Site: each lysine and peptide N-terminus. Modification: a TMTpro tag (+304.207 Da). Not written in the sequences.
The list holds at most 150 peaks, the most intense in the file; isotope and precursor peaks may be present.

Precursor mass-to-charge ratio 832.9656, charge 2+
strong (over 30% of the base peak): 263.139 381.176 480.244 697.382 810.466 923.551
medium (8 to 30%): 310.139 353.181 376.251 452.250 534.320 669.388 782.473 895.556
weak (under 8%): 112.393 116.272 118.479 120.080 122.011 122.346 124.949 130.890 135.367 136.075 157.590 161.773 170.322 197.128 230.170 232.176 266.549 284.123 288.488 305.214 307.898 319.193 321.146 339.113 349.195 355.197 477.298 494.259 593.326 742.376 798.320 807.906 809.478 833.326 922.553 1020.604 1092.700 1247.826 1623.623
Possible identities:
#1 ATGYILPPDAVPF	0.99
PTMs: only the fixed ones
Elemental formula: C74[13C]7H122N14[15N]2O21
Calculated mass: 1663.9146 Da
Mass error: +1.2 ppm
Bonds covered: 8 of 12
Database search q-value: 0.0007
Organism: Mus musculus
Neutral mass: 1663.917 Da
Cleavage: one end was not made by the enzyme
Residues whose order the peaks leave open: P8-V11, P12-F13
Peaks accounted for: 120.080: F immonium, 136.075: Y immonium, 197.128: int(VP), 263.139: y2, 284.123: int(PDA), 305.214: whole tag, 310.139: int(PPD), 376.251: b1, 381.176: int(PPDA), 477.298: b2, 480.244: int(PPDAV), 534.320: b3, 669.388: a4, 697.382: b4, 742.376: y7, 782.473: a5, 810.466: b5, 895.556: a6, 923.551: b6, 1020.604: b7

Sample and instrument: The sample was sourced from Mus musculus. The sample: strain: C57BL/6J; genotype: wild type; mixed in run: ages 6, 15, 24 and 30 months. Enzymatic digestion was performed using trypsin. Acquisition instrument: Orbitrap Fusion Lumos.